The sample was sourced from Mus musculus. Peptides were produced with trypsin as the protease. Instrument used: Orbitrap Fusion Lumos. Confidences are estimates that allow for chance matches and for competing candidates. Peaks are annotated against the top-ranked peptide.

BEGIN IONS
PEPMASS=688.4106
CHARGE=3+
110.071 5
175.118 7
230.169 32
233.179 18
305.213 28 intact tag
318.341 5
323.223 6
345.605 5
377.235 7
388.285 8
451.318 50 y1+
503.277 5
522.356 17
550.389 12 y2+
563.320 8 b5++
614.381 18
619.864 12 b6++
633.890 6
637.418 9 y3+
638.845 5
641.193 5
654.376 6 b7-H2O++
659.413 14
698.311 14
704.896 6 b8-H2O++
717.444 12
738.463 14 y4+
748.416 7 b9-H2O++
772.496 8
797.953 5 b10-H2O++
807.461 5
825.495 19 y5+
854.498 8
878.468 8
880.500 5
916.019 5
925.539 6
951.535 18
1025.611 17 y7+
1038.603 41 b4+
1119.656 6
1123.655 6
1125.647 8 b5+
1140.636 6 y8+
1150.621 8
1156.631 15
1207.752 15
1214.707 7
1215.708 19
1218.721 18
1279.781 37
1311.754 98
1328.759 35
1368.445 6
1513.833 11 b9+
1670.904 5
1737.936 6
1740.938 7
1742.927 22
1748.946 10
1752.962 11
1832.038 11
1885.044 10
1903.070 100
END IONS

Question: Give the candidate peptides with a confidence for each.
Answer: [+304.2071]-GK[+304.2071]EDSLSTSVK[+304.2071]
Match probability: 0.99

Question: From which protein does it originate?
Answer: Fibronectin type III domain-containing protein 1 (Fndc1, A0A6I8MWX0), residues 1133 to 1143.

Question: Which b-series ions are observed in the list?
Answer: b4, b5, b6 and b9.

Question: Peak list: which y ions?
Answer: y1, y2, y3, y4, y5, y7 and y8.

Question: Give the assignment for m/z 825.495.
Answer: It is y5+ at m/z 825.495: the last 5 residues (STSVK), charge 1+.